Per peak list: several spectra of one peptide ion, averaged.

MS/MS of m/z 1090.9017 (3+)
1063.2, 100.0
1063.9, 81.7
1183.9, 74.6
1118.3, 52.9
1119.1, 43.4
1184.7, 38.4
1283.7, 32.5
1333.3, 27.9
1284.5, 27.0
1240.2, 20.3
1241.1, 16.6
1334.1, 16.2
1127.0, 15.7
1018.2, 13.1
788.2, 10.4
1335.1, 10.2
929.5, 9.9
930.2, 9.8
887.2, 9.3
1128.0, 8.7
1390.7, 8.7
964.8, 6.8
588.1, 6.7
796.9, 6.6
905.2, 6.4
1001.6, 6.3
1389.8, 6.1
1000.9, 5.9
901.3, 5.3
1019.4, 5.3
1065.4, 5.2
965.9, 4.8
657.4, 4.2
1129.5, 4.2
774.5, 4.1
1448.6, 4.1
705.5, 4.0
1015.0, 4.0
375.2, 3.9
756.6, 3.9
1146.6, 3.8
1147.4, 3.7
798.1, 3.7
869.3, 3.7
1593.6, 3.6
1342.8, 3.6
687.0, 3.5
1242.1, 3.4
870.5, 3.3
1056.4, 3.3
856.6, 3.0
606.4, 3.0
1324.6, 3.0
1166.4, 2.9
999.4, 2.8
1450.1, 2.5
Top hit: EFSEIVSLLQPVAGAHPAIAHFLQQPDAER
Certainty: 90%
Elemental formula: C148H228N40O44
Monoisotopic mass: 3269.6833 Da
Matched intensity: 44%
Protein: Mannose-6-phosphate isomerase (manA, P00946)
Organism: Escherichia coli
Stretches of unproven order: E1-E4, S7-L8, P11-V12, G14-H16, P17-D27, A28-R30
Explained peaks: 588.1 -> b5-H2O, 687.0 -> b6-H2O, 796.9 -> y14++, 887.2 -> b8-H2O, 905.2 -> b8, 929.5 -> y17++, 964.8 -> y18++, 1018.2 -> b9, 1063.2 -> y20++, 1127.0 -> y21++, 1183.9 -> y22++, 1240.2 -> y23++ or y10, 1283.7 -> y24++, 1333.3 -> y25++, 1389.8 -> y26++, 1448.6 -> b27++

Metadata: Species: Escherichia coli. The fragments were produced by CID. The fragment scans are low resolution (about ±0.5 m/z).